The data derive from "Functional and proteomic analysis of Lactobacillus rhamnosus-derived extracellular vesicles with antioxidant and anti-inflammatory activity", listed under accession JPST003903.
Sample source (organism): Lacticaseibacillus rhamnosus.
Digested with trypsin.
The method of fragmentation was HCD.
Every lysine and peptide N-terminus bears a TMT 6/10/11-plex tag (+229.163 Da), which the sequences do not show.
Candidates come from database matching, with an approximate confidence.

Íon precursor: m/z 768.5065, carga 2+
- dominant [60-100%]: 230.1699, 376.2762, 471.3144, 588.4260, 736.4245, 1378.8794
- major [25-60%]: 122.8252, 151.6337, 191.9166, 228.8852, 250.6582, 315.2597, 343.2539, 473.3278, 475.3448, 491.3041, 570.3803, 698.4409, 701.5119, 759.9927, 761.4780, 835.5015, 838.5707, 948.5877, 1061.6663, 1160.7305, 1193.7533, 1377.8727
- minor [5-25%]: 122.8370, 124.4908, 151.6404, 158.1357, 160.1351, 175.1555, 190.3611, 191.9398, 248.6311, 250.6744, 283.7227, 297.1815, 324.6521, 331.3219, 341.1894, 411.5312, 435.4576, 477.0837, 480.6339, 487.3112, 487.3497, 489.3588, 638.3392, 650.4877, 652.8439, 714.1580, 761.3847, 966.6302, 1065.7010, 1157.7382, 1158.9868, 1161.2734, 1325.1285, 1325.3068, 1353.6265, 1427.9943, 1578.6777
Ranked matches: {"IQVQHILVK": "high"}
Mods: only the fixed ones
Chemical formula: C66[13C]8H128N16[15N]2O16
Mass error: +1.3 ppm
Matched intensity: 45%
Protein match: Foldase protein PrsA (prsA, A0AAX0K1Y8)
Protein positions: 139-147
Measured neutral mass: 1534.998 Da
Interpreted peaks: cleaved tag = 230.1699 | y1 = 376.2762 | y3 = 588.4260 | b2 = 471.3144 | b4 = 698.4409 | b1 = 343.2539 | y2 = 475.3448 | b5 = 835.5015 | y5 = 838.5707 | b7 = 1061.6663 | y4 = 701.5119 | b6 = 948.5877 | b8 = 1160.7305 | precursor-NH3²⁺ = 759.9927 | b3 = 570.3803 | y8 = 1193.7533 | a1 = 315.2597 | y6 = 966.6302 | y7 = 1065.7010